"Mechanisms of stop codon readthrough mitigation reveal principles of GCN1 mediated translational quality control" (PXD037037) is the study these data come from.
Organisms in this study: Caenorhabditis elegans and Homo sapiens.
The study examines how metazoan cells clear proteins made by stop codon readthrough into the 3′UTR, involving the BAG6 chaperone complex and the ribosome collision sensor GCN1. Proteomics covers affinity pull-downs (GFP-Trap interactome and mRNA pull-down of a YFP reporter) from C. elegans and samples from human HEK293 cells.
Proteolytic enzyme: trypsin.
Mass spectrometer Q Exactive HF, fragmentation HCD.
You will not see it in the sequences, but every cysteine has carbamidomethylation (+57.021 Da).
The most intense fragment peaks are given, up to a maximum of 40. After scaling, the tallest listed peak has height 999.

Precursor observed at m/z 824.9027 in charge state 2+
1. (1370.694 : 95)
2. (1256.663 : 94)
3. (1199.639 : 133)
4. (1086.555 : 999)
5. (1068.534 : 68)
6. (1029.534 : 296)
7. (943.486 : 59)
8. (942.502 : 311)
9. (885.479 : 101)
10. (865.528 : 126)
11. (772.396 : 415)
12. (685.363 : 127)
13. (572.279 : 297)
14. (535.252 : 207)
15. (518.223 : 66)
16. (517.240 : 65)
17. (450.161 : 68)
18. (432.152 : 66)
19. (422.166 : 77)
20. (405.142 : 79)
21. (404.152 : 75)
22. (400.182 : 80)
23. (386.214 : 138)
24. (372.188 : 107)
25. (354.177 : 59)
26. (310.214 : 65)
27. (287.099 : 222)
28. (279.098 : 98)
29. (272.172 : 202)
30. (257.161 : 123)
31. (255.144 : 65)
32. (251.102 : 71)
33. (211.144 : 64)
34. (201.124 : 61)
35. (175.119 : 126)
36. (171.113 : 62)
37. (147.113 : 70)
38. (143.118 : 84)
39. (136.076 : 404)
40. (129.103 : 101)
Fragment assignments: y11 = 1086.555; y7 = 772.396; immonium Y = 136.076; y9 = 942.502; y5 = 572.279; y10 = 1029.534; int(N[+0.9840]GGG) = 287.099; y2 = 272.172; y3 = 386.214; y12 = 1199.639; y6 = 685.363; y1 = 175.119; y8 = 885.479; b2 = 279.098; y15 = 1370.694; y13 = 1256.663; int(GI-CO) = 143.118; a5 = 422.166; a2 = 251.102; b5 = 450.161; b5-H2O = 432.152; y2-NH3 = 255.144; int(GI) = 171.113; int(IS) = 201.124
Hits:
* YN[+0.9840]GGGIGSGISIGENPR (0.98)
Matched intensity: 77%
Protein match: SXP/RAL-2 family protein Ani s 5-like cation-binding domain-containing protein (srlf-7, Q18577)
Taxon: Caenorhabditis elegans
Residues whose order the peaks leave open: Y1-N2, G13-E14